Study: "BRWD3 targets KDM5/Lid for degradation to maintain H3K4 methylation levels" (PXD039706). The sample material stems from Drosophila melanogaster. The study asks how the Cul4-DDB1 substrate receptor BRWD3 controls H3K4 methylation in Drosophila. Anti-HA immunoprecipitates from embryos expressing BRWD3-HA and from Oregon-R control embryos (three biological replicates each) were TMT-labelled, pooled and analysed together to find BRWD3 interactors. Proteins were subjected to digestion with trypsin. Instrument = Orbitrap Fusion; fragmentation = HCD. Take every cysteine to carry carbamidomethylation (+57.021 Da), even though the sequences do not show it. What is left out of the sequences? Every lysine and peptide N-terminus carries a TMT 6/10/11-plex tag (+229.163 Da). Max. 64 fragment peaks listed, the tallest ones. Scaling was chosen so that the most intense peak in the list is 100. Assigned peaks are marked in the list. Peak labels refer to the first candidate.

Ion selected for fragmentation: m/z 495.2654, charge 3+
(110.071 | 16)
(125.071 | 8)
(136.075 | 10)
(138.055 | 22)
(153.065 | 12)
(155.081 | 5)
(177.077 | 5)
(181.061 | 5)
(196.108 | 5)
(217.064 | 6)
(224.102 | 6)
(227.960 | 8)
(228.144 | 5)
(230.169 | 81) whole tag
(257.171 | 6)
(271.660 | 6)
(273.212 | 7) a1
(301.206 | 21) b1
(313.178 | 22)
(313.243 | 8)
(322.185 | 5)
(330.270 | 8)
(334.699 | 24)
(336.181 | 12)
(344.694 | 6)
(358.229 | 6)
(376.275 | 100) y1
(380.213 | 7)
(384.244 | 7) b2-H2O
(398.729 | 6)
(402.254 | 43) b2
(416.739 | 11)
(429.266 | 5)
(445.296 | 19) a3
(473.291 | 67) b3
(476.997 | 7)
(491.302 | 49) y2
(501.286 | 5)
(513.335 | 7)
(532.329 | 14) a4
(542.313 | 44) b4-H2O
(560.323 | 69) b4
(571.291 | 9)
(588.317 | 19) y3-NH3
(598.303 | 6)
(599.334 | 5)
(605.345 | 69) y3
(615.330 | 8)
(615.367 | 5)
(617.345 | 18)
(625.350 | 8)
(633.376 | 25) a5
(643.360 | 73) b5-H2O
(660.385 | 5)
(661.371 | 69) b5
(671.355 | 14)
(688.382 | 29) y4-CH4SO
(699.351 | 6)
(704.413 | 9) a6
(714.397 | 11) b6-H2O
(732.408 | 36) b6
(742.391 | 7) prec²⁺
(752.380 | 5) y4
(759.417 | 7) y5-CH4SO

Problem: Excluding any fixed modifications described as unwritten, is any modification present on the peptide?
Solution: Yes, the following: oxidation on M7.

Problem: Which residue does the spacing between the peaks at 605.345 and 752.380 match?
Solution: The peaks are 147.035 apart, matching methionine (M) with oxidation with residue mass 147.035.

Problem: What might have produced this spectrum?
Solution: {"ATASTAM[Oxidation]NDK": 0.99}